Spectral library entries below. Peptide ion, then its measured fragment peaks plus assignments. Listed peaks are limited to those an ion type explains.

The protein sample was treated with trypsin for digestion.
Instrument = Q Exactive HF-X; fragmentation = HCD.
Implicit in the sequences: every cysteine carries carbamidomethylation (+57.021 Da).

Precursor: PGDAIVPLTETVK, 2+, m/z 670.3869
127.089 4 a2+, 129.104 12 y1-H2O+, 130.088 5 y1-NH3+, 147.115 8 y1+, 155.084 13 b2+
157.136 15 int. AI-CO, 185.131 8 int. AI, 244.097 3 int. GDA, 270.112 56 b3+, 300.161 5 int. DAI
313.155 12 a4+, 341.150 76 b4+, 347.235 5 y3+, 426.241 27 a5+, 441.241 5 int. PLTE
454.236 47 b5+, 476.280 4 y4+, 525.311 15 a6+, 535.295 3 b6-H2O+, 542.287 3 int. PLTET
553.306 24 b6+, 577.326 7 y5+, 641.359 6 int. PLTETV, 769.456 4 y7-H2O+, 787.467 100 y7+
886.537 52 y8+, 999.624 17 y9+, 1070.658 7 y10+, 1185.692 6 y11+, 1242.711 11 y12+
How sure: firm, 99%

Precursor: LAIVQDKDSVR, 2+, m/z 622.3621
157.136 34 a2+, 175.122 24 y1+, 185.131 83 b2+, 185.167 20 int. IV-CO, 213.162 11 int. IV
228.138 15 int. VQ, 284.200 6 int. AIV, 298.217 74 b3+, 361.224 33 y3+, 369.291 9 a4+
397.287 13 b4+, 415.217 9 y7-H2O++, 415.711 15 y7-NH3++, 424.222 14 y7++, 473.758 75 y8++
476.253 17 y4+, 530.301 71 y9++, 565.820 48 y10++, 604.351 35 y5+, 719.379 51 y6+
829.428 9 y7-H2O+, 830.413 18 y7-NH3+, 847.437 100 y7+, 946.508 84 y8+, 1059.593 25 y9+
How sure: firm, 99%

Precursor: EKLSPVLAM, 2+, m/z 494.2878
102.057 3 a1+, 104.055 19 immonium M, 150.060 100 y1+, 157.136 10 int. LA-CO, 169.136 7 int. PV-CO
173.131 3 int. LS-CO, 185.131 14 int. LA, 197.131 11 int. PV, 201.126 3 int. LS, 221.099 59 y2+
240.137 8 b2-H2O+, 258.148 5 b2+, 278.165 3 b5++, 284.165 6 int. SPV, 310.217 9 int. PVL
334.183 4 y3+, 353.222 7 b3-H2O+, 371.234 9 b3+, 375.237 3 b7-H2O++, 381.258 5 int. PVLA
397.251 10 int. LSPV, 440.255 7 b4-H2O+, 458.267 8 b4+, 530.309 4 y5+, 626.395 3 a6+
636.381 21 b6-H2O+, 654.391 33 b6+, 739.482 4 a7+, 749.466 16 b7-H2O+, 767.477 17 b7+
820.502 5 b8-H2O+, 838.514 6 b8+
How sure: firm, 99%